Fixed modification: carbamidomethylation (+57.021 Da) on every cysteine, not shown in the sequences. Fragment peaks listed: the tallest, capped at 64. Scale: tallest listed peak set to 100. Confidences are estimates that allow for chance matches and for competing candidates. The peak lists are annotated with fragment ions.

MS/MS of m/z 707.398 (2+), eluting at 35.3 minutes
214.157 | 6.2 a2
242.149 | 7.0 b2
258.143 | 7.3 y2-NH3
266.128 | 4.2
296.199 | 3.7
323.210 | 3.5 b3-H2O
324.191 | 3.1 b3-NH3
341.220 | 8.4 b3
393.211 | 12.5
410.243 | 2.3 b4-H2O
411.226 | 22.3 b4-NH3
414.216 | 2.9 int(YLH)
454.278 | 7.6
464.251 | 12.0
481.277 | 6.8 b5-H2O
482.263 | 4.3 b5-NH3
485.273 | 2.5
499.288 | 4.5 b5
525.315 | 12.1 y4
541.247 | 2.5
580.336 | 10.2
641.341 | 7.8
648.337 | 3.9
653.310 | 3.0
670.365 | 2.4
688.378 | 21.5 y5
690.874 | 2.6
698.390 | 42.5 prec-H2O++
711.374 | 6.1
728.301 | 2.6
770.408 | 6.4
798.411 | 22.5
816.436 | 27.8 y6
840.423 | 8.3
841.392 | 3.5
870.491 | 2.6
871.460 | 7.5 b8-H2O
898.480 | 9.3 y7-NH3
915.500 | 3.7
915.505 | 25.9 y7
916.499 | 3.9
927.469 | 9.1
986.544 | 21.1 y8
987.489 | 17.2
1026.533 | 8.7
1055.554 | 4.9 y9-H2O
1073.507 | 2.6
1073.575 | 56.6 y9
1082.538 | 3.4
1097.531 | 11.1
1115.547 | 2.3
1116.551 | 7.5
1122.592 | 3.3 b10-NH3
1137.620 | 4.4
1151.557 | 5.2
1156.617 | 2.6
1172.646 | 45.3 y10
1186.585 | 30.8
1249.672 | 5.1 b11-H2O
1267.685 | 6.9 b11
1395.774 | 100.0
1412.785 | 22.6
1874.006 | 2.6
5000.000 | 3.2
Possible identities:
1. QIVSAVQYLHQK (good)
Elemental formula: C64H104N18O18
Cleavages seen: 8 of 11
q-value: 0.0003
Precursor neutral mass: 1412.781 Da
Order not fixed by the main ion series: Q1-I2, L9-Q11

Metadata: Sample organism: Adineta vaga. Conditions of this sample: material: whole animal soluble protein extract. Cleaved with trypsin. Data acquired on timsTOF Pro.